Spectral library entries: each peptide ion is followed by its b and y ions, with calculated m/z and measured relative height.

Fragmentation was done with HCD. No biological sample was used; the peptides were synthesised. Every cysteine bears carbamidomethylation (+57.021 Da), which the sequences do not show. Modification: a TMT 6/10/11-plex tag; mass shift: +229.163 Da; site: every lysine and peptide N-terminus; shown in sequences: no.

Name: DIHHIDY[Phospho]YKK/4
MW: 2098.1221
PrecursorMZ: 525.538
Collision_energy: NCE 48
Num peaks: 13
298.174 2 b3++
345.197 100 b1
366.703 6 b4++
367.270 2 y2++
376.276 17 y1
448.802 3 y3++
458.281 49 b2
480.759 3 b6++
570.317 4 y4++
595.340 37 b3
627.830 4 y5++
684.372 3 y6++
732.399 1 b4

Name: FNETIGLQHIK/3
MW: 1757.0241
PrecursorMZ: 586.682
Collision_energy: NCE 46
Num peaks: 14
313.713 6 y3++
376.276 100 y1
377.239 21 b1
489.360 73 y2
491.282 34 b2
620.324 62 b3
626.419 20 y3
721.372 65 b4
754.477 2 y4
834.456 17 b5
891.477 43 b6
924.583 2 y6
1004.561 5 b7
1132.620 2 b8

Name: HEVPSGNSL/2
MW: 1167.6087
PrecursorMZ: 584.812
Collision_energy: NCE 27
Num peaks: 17
132.102 1 y1
219.134 16 y2
333.177 3 y3
346.700 2 b4++
367.229 4 b1
390.216 3 b5++
418.727 4 b6++
475.748 39 b7++
496.272 14 b2
519.264 54 b8++
574.283 49 y6
595.340 100 b3
673.352 2 y7
692.393 1 b4
779.425 10 b5
836.446 9 b6
950.489 11 b7

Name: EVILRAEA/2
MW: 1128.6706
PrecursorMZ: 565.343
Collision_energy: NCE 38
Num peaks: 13
219.098 4 y2
290.135 2 y3
359.213 37 b1
420.779 57 b5++
446.236 5 y4
456.297 10 b6++
458.281 46 b2
520.819 46 b7++
559.320 8 y5
571.365 100 b3
672.404 16 y6
684.449 31 b4
771.472 41 y7

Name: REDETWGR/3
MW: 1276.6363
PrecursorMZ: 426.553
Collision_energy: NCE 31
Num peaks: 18
175.119 29 y1
193.639 5 b1++
209.614 2 y3++
232.140 16 y2
258.161 6 b2++
260.137 4 y4++
315.674 100 b3++
380.195 14 b4++
386.271 2 b1
418.220 25 y3
430.719 10 b5++
519.267 24 y4
523.759 7 b6++
552.270 13 b7++
648.310 40 y5
763.337 6 y6
860.431 3 b5
892.380 4 y7

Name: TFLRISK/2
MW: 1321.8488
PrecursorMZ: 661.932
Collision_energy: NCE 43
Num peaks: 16
331.218 100 b1
366.750 6 y4++
374.239 14 b4++
376.276 53 y1
423.292 5 y5++
463.308 80 y2
474.297 8 b6++
478.286 100 b2
496.826 11 y6++
576.392 55 y3
591.370 64 b3
732.493 6 y4
747.471 30 b4
860.556 6 b5
947.588 12 b6
992.645 9 y6